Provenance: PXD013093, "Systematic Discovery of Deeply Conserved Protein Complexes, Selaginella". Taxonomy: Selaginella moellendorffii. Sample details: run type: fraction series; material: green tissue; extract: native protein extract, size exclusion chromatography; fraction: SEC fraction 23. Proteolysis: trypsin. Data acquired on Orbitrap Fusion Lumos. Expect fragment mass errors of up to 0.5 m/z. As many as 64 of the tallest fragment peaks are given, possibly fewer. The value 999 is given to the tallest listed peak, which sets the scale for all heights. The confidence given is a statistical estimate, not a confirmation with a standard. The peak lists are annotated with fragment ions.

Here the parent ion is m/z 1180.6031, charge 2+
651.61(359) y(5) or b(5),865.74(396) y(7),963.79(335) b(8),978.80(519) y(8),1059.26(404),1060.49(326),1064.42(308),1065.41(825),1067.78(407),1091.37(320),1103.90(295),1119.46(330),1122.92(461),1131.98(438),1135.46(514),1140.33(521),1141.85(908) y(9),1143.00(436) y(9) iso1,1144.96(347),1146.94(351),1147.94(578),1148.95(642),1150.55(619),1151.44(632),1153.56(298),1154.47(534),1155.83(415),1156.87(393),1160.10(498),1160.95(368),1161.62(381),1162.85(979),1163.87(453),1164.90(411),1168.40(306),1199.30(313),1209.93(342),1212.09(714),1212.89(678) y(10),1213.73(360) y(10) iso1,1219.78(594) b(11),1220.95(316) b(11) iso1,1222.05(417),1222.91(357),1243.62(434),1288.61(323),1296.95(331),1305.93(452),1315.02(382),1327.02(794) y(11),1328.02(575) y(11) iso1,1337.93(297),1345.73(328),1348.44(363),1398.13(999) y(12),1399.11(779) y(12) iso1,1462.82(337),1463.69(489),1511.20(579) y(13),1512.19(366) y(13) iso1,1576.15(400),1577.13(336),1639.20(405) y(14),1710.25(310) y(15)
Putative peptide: MLYDQAQLANAYLDVYLVTR - 99%
Calculated monoisotopic mass: 2359.1882 Da
Precursor mass error: +1.5 ppm
Bond coverage: 9 of 19
Precursor neutral mass: 2359.192 Da